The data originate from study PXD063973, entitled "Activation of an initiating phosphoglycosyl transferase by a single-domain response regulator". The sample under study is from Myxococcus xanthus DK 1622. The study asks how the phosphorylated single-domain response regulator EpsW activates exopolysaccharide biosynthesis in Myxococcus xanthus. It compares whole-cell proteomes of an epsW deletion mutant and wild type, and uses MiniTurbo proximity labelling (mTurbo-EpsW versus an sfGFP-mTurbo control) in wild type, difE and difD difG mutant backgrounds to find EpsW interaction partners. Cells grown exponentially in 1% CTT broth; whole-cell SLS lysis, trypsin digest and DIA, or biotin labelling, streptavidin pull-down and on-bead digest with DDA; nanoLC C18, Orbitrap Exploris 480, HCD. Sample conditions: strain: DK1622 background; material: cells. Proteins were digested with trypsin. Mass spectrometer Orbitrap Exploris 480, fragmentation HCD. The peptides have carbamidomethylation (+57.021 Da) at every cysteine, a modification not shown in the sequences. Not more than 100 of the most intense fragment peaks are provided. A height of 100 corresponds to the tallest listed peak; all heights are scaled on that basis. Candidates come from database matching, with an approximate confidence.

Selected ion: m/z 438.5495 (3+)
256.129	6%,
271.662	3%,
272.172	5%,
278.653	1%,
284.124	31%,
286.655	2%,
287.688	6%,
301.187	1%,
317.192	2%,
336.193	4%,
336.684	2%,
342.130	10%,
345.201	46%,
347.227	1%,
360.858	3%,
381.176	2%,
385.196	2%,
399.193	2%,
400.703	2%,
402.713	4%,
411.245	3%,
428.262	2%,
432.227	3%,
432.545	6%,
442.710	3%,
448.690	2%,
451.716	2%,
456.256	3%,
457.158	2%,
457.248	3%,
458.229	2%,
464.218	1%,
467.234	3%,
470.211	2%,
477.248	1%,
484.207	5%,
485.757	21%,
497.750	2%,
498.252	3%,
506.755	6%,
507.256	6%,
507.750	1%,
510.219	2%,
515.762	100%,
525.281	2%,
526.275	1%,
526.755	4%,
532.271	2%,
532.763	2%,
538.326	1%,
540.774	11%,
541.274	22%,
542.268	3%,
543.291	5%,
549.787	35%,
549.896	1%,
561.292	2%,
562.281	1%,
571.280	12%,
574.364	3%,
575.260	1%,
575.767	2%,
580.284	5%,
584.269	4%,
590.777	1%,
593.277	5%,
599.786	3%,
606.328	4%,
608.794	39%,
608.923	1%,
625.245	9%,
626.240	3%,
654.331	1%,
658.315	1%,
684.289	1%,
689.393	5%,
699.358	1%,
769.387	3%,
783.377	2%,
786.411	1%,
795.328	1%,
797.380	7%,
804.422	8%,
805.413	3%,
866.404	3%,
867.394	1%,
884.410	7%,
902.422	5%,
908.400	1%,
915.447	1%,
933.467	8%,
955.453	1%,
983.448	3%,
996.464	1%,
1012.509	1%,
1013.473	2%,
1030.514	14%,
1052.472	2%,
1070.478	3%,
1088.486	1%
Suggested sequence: PGEPEDDRALSK
P(correct): 99%
Modifications: none
Calculated monoisotopic mass: 1312.6259 Da
Share of listed intensity explained: 62%
From protein: 2-oxoisovalerate dehydrogenase complex, E1 component, beta subunit (MXAN_4565, Q1D3P0)
Species: Myxococcus xanthus
Neutral mass: 1312.627 Da
Termini: one end was not made by the enzyme
Order not fixed by the main ion series: L10-S11
Ions assigned:
- 347.227: y3
- 574.364: y5
- 287.688: y5(2+)
- 689.393: y6
- 345.201: y6(2+)
- 804.422: y7
- 402.713: y7(2+)
- 933.467: y8
- 467.234: y8(2+)
- 1030.514: y9
- 515.762: y9(2+)
- 580.284: y10(2+)
- 608.794: y11(2+)
- 284.124: b3
- 381.176: b4
- 510.219: b5
- 625.245: b6
- 448.690: b8(2+)
- 484.207: b9(2+)
- 584.269: b11(2+)
- 336.193: y6-H2O(2+)
- 336.684: y6-NH3(2+)
- 786.411: y7-H2O
- 915.447: y8-H2O
- 458.229: y8-H2O(2+)
- 1012.509: y9-H2O
- 506.755: y9-H2O(2+)
- 571.280: y10-H2O(2+)
- 599.786: y11-H2O(2+)
- 575.260: b11-H2O(2+)
- 256.129: a3
- 432.545: prec-H2O(3+)
- 342.130: internal-PED
- 428.262: internal-RALS
- 456.256: internal-DRAL
- 457.158: internal-PEDD
- 684.289: internal-PEDDRA
- 507.256: y9-H2O(2+)+i
- 575.767: b11-H2O(2+)+i